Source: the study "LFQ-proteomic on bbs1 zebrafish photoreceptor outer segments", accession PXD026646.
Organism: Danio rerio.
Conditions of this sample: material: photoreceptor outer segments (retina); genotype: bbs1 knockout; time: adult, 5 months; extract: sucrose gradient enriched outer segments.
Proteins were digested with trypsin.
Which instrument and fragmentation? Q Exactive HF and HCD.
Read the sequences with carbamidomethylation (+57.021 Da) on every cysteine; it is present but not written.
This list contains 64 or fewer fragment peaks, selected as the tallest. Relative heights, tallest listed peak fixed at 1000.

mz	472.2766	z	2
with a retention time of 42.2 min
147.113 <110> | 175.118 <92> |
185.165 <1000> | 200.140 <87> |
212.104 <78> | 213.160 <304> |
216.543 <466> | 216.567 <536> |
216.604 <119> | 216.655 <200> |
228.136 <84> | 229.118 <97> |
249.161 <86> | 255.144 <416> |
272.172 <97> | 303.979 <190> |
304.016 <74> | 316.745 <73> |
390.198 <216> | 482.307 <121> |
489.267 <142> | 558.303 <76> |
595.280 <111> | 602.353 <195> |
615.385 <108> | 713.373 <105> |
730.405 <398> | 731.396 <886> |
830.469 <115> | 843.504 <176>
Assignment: LVELVGGEK
Estimated confidence: 99%
Modified residues: none
Formula: C42H74N10O14
Bond coverage: 6 of 8
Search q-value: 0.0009
Order not shown by the fragments: G6-E8
Identified fragments: y1 = 147.113; a2 = 185.165; b2 = 213.160; internal VE = 229.118; y4 = 390.198; y5 = 489.267; y6 = 602.353; y7 = 731.396; y8 = 830.469